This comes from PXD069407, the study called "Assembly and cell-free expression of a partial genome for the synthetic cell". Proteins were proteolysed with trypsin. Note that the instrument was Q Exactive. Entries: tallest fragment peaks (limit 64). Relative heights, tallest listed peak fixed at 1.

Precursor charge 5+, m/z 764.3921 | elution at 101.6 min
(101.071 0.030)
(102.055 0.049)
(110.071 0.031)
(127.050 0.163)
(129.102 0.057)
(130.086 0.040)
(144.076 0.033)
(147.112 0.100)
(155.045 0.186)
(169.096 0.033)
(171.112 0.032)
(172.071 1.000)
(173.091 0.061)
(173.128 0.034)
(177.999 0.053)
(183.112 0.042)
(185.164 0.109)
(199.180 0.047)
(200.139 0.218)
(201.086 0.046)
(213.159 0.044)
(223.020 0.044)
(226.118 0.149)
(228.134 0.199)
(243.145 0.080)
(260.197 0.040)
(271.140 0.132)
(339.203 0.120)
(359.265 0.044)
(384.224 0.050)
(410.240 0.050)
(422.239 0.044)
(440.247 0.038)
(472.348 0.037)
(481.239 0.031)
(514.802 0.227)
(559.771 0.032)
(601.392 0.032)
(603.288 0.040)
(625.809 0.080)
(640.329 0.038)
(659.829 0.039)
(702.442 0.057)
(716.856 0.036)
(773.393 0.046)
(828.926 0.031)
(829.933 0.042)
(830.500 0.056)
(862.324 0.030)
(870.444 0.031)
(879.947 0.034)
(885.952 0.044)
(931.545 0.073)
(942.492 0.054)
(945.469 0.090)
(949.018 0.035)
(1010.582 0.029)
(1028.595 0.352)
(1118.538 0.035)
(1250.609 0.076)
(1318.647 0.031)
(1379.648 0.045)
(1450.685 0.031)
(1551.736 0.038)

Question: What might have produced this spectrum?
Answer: GNVINLSLGFSHPVDHQLPAGITAEC[+119.0041]PTQTEIVLK
Reliability: fairly confident
Alternative assignments: none close

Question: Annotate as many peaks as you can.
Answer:
b2 172.07
y9 1028.60
y9^2 514.80
int(IN-28) 200.14
int(IN) 228.13
b2-17 155.05
int(PAG) 226.12
b3 271.14
int(QLP) 339.20
int(VI-28) 185.16
y1 147.11
y17^2 945.47
a3 243.15
y10^2 625.81
y10 1250.61
y8 931.55
int(TA) 173.09
y6 702.44
y1-18 129.10
y7 830.50
b4 384.22
int(QLPA) 410.24
imm E 102.06
int(AE) 201.09
y11 1379.65
y3 359.27
int(VI) 213.16
y2 260.20
y1-17 130.09
y13 1551.74
int(PAGIT) 440.25
y4 472.35
int(PA) 169.10
a2 144.08
int(LG) 171.11
y5 601.39
b5-17 481.24
imm H 110.07
y12 1450.69
imm Q 101.07
y9-18 1010.58

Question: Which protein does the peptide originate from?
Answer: Large ribosomal subunit protein uL6 (rplF, P0AG57, Escherichia coli), residues 100 to 134.

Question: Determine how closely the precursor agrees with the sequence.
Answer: Taking 764.3909 as the calculated m/z, the error equals +1.6 ppm.